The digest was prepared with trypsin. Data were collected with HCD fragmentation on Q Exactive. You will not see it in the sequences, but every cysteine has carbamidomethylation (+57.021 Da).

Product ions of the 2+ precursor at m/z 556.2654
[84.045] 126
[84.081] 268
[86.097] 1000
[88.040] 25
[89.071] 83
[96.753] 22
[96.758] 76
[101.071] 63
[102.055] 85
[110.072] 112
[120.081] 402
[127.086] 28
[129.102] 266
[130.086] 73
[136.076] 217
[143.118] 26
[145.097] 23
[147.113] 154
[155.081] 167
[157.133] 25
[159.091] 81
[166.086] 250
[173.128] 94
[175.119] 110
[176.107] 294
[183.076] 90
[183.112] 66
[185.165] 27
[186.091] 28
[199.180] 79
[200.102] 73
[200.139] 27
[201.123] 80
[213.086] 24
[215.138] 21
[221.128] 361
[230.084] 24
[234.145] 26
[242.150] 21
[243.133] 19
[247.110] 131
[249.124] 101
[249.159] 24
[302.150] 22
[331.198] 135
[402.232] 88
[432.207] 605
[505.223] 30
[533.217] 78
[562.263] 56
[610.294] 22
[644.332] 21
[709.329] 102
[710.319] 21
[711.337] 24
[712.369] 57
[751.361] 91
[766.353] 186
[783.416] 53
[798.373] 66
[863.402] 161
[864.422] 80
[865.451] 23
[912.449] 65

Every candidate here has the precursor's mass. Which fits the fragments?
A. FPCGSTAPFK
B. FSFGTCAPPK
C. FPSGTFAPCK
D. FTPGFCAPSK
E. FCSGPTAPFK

Select D (FTPGFCAPSK). Looking at matched b and y ions, we get 1 for A, 1 for B, 1 for C, 10 for D and 1 for E.

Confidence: confident
Peak assignments:
84.081 → imm. K-NH3
120.081 → imm. F
129.102 → y1-H2O
130.086 → y1-NH3
147.113 → y1
221.128 → a2
234.145 → y2
249.124 → b2
302.150 → PGF internal
331.198 → y3
402.232 → y4
432.207 → y8++
533.217 → PGFCA internal
562.263 → y5
709.329 → y6
766.353 → y7
863.402 → y8